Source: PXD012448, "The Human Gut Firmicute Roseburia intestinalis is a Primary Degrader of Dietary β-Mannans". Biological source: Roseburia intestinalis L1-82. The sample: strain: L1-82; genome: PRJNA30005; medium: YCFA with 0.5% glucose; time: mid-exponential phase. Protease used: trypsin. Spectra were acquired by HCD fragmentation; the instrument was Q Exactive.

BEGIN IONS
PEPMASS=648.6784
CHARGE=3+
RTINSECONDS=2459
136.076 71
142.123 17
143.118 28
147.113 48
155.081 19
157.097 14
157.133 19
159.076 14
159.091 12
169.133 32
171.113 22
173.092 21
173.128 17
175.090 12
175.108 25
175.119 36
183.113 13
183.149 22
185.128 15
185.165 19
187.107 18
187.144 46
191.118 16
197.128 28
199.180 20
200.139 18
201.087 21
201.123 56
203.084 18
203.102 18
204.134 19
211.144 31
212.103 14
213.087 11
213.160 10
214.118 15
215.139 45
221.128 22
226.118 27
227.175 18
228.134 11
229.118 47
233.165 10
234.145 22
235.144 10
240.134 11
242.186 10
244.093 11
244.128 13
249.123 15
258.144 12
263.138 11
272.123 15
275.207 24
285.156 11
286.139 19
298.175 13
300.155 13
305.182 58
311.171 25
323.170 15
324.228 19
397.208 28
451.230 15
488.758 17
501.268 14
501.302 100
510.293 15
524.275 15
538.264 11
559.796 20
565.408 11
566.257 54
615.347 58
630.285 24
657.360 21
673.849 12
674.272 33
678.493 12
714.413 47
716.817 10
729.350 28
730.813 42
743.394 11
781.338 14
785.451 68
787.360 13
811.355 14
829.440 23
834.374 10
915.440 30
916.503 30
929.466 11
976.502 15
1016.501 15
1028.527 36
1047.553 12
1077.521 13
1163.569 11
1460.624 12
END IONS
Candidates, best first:
  DKTGVEIDGLMAVNPVTGK (99%)
Mods: none; Elemental formula: C83H142N22O29S; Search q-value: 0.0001; Source protein: Leucine--tRNA ligase (leuS, C7GFH4); Location: 302-320; Species: Roseburia intestinalis; Observed mass: 1943.013 Da; Order not fixed by the main ion series: D1-K2, G4-V5, E6-I7, D8-G9, P15-V16
Fragment ions: 147.113 [y(1)], 173.092 [b(3)++], 187.107 [y(2)-NH3], 204.134 [y(2)], 226.118 [b(2)-H2O], 240.134 [internal TGV-H2O], 244.128 [b(2)], 258.144 [internal TGV], 285.156 [internal AVN], 286.139 [internal GVE], 298.175 [internal PVT], 305.182 [y(3)], 311.171 [internal VNP], 501.268 [b(5)], 501.302 [y(5)], 615.347 [y(6)], 714.413 [y(7)], 743.394 [b(7)], 785.451 [y(8)], 915.440 [b(9)], 1028.527 [b(10)]